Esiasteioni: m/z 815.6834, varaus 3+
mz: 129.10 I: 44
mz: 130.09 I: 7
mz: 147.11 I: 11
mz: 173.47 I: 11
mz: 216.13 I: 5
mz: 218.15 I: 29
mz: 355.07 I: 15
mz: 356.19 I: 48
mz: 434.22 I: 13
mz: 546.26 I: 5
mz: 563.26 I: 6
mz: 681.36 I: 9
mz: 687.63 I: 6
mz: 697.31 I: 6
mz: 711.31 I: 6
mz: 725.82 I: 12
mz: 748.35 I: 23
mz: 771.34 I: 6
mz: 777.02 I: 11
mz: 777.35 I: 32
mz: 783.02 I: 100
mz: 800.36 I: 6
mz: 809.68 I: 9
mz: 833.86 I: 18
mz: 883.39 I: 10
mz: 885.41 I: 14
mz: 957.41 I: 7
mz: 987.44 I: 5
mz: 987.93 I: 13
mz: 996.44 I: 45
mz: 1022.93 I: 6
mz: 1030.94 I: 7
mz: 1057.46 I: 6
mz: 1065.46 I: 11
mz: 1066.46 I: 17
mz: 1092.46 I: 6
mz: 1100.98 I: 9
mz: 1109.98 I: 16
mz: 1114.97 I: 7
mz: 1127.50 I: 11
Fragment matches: 147.11 is y1 +K; 218.15 is y2 +A; 434.22 is y4 +SE; 563.26 is y5 +E; 748.35 is y7 +GQ; 885.41 is y8 +H; 1127.50 is y10 +NQ; 697.31 is y12++ +HE; 725.82 is y13++ +G; 833.86 is y15++ +SE; 883.39 is y16++ +V; 996.44 is y18++ +PE; 216.13 is b2 +KS; 129.10 is y1-H2O; 130.09 is y1-NH3; 987.44 is y18-H2O++; 987.93 is y18-NH3++; 1030.94 is y19-H3PO4++; 1066.46 is y20-H3PO4++; 1109.98 is y21-H3PO4++; 356.19 is b4-H3PO4; 681.36 is b7-H3PO4; 800.36 is b15-H3PO4++; 957.41 is b18-H3PO4++; 1065.46 is b20-H3PO4++; 1100.98 is b21-H3PO4++; 783.02 is parent-H3PO4+++; 809.68 is parent-H2O+++
What it could be: {"KSAS[Phospho]PEVSEGHENQHGQESEAK": "98%"}
Mods: phosphorylation on S4
Elemental formula: C95H150N31O43P
Precursor mass error: +1.7 ppm
Bond coverage: 13 of 21
Source protein: Ribonuclease H1 (RNASEH1, O60930)
Location: 73-94
Protein's organism: Homo sapiens
Precursor neutral mass: 2444.028 Da
Order not fixed by the main ion series: K1-S2, A3-S4, P5-E6, S8-E9, H11-E12, N13-Q14, G16-Q17, S19-E20

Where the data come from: Biological source: Homo sapiens. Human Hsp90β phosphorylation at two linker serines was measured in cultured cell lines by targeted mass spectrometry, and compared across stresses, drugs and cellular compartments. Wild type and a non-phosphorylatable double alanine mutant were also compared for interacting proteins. Note that the instrument was Orbitrap Fusion.